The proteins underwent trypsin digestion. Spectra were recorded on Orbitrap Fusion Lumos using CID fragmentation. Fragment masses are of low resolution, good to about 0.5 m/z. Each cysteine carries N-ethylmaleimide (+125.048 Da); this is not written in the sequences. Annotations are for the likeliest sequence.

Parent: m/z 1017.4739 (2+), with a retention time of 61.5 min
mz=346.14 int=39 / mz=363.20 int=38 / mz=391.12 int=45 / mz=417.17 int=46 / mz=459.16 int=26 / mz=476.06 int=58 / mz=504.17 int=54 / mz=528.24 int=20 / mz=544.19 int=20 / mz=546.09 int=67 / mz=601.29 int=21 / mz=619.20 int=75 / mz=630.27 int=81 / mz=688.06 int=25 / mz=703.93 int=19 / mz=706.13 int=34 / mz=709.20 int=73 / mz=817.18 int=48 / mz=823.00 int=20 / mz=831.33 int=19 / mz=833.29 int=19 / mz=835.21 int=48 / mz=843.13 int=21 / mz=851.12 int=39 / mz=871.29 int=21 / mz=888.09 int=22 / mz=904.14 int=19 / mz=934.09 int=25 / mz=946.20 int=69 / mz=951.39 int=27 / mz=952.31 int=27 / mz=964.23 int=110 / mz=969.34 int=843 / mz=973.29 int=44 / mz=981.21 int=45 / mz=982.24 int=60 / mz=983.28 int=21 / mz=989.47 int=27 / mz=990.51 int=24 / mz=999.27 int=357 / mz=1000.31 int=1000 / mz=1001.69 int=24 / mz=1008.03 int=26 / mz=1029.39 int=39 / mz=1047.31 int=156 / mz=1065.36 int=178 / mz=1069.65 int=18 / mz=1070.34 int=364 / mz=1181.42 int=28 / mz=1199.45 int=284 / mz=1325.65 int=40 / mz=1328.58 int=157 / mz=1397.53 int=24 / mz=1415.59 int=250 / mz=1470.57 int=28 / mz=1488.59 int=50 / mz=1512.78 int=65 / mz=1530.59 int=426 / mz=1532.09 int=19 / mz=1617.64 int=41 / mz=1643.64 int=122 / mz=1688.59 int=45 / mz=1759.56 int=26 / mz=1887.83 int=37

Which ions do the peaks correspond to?
346.14 is y_3, 417.17 is y_4, 546.09 is y_5, 709.20 is y_6, 969.34 is y_8, 1070.34 is y_9, 1199.45 is y_10, 1328.58 is y_11, 1415.59 is y_12, 1530.59 is y_13, 1643.64 is y_14, 391.12 is b_4, 504.17 is b_5, 619.20 is b_6, 706.13 is b_7, 835.21 is b_8, 964.23 is b_9, 1065.36 is b_10, 1488.59 is b_13, 1617.64 is b_14, 1688.59 is b_15, 1759.56 is b_16, 1887.83 is b_17, 528.24 is y_5-H2O, 951.39 is y_8-H2O, 952.31 is y_8-NH3, 1181.42 is y_10-H2O, 1397.53 is y_12-H2O, 601.29 is b_6-H2O, 817.18 is b_8-H2O, 1047.31 is b_10-H2O, 1470.57 is b_13-H2O, 363.20 is a_4

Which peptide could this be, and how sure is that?
YGGLIDSEETPYYEAAQK, probability 99%

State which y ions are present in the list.
y3, y4, y5, y6, y8, y9, y10, y11, y12, y13 and y14.